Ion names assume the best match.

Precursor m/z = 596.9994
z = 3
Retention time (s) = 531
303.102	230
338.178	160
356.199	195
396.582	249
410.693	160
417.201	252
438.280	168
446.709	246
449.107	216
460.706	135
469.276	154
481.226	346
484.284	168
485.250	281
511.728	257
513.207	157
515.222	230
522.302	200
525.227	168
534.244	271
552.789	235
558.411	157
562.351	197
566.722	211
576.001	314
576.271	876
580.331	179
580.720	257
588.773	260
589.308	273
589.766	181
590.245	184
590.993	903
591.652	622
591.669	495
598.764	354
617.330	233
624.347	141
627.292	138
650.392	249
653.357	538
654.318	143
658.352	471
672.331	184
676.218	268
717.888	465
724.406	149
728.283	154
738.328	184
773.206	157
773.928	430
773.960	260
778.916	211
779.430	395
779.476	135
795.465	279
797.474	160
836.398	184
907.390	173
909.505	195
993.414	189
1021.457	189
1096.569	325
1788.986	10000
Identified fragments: 522.302 [y4]; 650.392 [y5 +K]; 779.430 [y6 +E]; 653.357 [y11^2+]; 773.928 [y13^2+ +IQ]; 484.284 [b4]; 795.465 [b7 +LPT]; 909.505 [b8 +N]; 590.993 [p-18^3+]; 1788.986 [p]
Peptide: KNIQLPTNTEKAYLR (0.90)
PTMs: none | Mass error: -7.3 ppm | Cleavages seen: 7 of 14

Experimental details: The sample was digested using trypsin. Tandem mass spectra were obtained on timsTOF Pro by means of CID fragmentation.